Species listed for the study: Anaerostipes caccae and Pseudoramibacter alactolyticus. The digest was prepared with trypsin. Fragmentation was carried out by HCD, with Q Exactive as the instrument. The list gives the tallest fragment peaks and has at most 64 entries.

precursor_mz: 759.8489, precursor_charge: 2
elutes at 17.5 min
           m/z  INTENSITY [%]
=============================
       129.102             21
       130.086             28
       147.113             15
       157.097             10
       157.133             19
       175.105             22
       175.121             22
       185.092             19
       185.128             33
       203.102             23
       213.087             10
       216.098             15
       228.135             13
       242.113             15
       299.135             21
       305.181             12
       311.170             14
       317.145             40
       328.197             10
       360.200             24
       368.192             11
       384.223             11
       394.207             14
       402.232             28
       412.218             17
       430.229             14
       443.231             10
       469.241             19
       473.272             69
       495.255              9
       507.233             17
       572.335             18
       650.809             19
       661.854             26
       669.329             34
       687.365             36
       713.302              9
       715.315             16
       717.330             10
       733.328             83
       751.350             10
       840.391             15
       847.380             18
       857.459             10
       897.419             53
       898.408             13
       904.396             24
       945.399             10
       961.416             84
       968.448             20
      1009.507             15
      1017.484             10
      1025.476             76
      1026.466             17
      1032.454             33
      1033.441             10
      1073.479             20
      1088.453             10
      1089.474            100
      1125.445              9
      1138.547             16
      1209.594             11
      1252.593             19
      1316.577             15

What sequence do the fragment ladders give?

Precursor record: m/z 759.8489 | charge 2+ | neutral mass 1517.683 Da.

Starting from water plus a proton (19.018), the y series reads from the C-terminus:
y1 175.121: +156.103 = R
y3 360.200: +185.079 = perhaps A + N, or G + Q (order unknown)
y4 507.233: +147.033 = M(+15.99)
y6 733.328: +226.095 = perhaps E + P (order unknown)
y7 847.380: +114.052 = N
y8 904.396: +57.016 = G
y9 961.416: +57.020 = G
y10 1032.454: +71.038 = A
y11 1089.474: +57.020 = G
Subtract the last y ion from the whole peptide (MH+): 429.22 = residues left unassigned

The b ladder begins at 1.007 (a proton) and is read from the N-terminus:
b2 203.102: +202.095 = perhaps A + M, or T + T (order unknown)
b? 317.145: +114.043 = a gap consistent with N, or G + G
b? 430.229: +113.084 = L/I

So far the sequence reads <gap 202.095><gap 114.043>LGAGGN<gap 226.095>M[+15.9949]<gap 185.079>R, with masses in place of the unread parts. Leu and Ile weigh the same, so both are written L.

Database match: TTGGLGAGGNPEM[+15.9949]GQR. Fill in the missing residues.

The gap of 202.095 is TT, calculated 202.095.
The gap of 114.043 is GG, calculated 114.043.
The gap of 226.095 is PE, calculated 226.095.
The gap of 185.079 is GQ, calculated 185.080.
Peptide mass: 1517.689 Da (calculated).

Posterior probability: 90%
Fragment ions: a2 (175.105); y1 (175.121); b2-H2O (185.092); b2 (203.102); int(TGG) (216.098); int(GGL) (228.135); b3-H2O (242.113); b4-H2O (299.135); b4 (317.145); y3 (360.200); a5 (402.232); b5-H2O (412.218); b5 (430.229); b6-H2O (469.241); y4 (507.233); y6-CH4SO (669.329); y6-H2O (715.315); y6 (733.328); y8-CH4SO (840.391); y7 (847.380); y9-CH4SO (897.419); y8 (904.396); y9 (961.416); y10-CH4SO (968.448); y11-CH4SO (1025.476); y10 (1032.454); y11 (1089.474)